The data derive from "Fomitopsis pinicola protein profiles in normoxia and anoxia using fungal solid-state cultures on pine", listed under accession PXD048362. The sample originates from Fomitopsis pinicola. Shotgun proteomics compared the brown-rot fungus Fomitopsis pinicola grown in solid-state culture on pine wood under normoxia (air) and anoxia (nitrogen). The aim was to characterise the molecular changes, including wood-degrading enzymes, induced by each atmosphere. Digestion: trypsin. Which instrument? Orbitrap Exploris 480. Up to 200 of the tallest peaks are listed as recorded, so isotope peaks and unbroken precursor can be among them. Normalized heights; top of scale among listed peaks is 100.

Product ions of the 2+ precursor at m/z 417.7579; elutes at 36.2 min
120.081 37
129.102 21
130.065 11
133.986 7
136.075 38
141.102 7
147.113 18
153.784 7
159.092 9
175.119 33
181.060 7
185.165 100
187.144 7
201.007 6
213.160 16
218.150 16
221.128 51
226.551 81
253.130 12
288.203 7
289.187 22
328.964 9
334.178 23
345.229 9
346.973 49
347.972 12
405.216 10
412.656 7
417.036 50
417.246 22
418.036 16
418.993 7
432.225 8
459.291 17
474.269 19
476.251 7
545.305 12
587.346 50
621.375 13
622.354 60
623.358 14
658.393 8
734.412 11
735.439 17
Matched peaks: 185.17 (a2+) | 622.35 (y6+) | 136.08 (immonium Y) | 334.18 (int LYG) | 289.19 (y3+) | 129.10 (y1-H2O+) | 147.11 (y1+) | 459.29 (y5+) | 735.44 (y7+) | 213.16 (b2+) | 218.15 (y2+) | 623.36 (y6+ 13C) | 405.22 (int YGLA)
Candidate peptides:
- VLYGLAAK: 99%
Explained intensity: 39%
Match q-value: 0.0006
From protein: Succinate-semialdehyde dehydrogenase (FOMPIDRAFT_1024502, S8FKC8)
Protein positions: 284-291
Order not fixed by the main ion series: G4-L5